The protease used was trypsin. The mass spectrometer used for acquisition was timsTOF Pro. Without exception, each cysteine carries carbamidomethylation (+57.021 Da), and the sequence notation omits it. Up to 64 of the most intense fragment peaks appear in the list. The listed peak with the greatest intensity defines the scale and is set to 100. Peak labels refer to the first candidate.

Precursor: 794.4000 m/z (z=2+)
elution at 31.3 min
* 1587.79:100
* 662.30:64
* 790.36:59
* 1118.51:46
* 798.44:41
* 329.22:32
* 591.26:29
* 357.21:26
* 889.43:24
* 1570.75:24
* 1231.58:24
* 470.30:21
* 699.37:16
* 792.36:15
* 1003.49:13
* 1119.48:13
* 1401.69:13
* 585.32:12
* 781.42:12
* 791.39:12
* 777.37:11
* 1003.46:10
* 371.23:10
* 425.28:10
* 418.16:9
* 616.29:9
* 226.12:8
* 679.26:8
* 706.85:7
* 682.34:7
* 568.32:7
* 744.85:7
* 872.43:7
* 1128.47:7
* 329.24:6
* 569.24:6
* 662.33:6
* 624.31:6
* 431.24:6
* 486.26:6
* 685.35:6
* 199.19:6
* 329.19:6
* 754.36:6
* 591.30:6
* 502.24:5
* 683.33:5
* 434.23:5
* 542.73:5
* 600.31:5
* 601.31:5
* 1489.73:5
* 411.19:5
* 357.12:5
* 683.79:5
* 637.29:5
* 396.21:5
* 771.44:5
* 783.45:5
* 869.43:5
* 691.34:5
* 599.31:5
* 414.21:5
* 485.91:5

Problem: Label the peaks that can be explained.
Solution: y3 +QQR 431.24, y4 +C 591.26, y5 +A 662.30, y6 +Q 790.36, y7 +V 889.43, y8 +N 1003.46, y8++ 502.24, y9 +D 1118.51, y10 +I 1231.58, y10++ 616.29, y12 +GI 1401.69, y13++ +S 744.85, b4 357.21, b5 +I 470.30, b6 +D 585.32, b7 +N 699.37, b8 +V 798.44, y3-NH3 414.21, b3-H2O 226.12, b7-NH3 682.34, b8-NH3 781.42, a4 329.22, precursor 1587.79

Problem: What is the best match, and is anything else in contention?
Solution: VSGIIDNVQACQQR, 99%